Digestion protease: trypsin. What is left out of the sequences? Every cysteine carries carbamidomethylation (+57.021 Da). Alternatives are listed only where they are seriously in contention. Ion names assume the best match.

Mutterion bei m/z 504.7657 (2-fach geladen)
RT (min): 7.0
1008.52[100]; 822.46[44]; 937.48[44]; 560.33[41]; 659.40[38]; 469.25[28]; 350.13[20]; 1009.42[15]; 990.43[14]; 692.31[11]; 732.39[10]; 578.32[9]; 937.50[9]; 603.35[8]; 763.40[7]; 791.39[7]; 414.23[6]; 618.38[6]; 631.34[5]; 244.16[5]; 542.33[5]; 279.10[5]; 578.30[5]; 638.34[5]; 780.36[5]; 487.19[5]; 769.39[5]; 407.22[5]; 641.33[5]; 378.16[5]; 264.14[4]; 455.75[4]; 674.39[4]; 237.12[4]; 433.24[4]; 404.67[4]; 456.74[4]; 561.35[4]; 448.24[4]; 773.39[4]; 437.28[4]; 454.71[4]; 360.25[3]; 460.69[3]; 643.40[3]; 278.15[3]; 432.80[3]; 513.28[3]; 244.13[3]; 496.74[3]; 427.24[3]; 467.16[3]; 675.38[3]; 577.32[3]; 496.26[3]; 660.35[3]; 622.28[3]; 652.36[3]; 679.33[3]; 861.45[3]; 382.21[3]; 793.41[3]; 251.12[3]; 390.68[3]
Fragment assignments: 560.33 is y5, 659.40 is y6 +V, 822.46 is y7 +Y, 937.50 is y8 +D, 469.25 is y8++, 350.13 is b3 +ADY, 692.31 is b6 +VKD, 791.39 is b7 +V, 414.23 is y4-H2O, 542.33 is y5-H2O, 496.26 is parent-NH3++, 1008.52 is parent, 378.16 is DYV internal
Putative peptide: ADYVKDVAK
ID confidence: 99%
Also possible: none
Modifications: none
Precursor error: -11.8 ppm
Bond coverage: 6 of 8
Precursor neutral mass: 1007.517 Da
Stretches of unproven order: K5-D6, A8-K9